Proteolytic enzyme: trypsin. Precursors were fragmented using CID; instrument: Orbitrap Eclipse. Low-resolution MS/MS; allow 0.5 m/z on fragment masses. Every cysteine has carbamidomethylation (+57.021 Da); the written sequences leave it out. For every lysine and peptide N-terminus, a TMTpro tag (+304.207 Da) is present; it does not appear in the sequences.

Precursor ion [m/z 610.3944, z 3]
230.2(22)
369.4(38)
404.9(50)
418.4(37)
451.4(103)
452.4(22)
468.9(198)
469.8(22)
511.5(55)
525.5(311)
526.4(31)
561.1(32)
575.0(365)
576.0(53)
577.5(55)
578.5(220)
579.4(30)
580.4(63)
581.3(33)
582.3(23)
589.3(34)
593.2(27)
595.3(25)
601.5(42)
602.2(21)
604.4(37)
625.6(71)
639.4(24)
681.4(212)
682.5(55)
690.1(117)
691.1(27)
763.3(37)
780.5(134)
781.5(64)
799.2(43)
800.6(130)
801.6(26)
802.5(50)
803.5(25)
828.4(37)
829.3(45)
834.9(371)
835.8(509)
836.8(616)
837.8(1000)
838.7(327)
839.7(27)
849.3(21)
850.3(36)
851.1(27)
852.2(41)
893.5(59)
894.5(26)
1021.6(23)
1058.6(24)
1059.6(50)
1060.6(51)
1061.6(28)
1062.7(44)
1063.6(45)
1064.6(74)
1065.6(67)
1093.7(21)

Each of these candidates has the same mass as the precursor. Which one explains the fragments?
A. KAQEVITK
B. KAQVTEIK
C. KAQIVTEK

C, namely KAQIVTEK.

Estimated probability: 99%
Peak identities: 451.4 y1 | 580.4 y2 | 681.4 y3 | 780.5 y4 | 893.5 y5 | 1021.6 y6 | 511.5 y6++ | 468.9 b3++ | 525.5 b4++ | 575.0 b5++ | 625.6 b6++ | 690.1 b7++ | 452.4 y1 isotope | 682.5 y3 isotope | 781.5 y4 isotope | 894.5 y5 isotope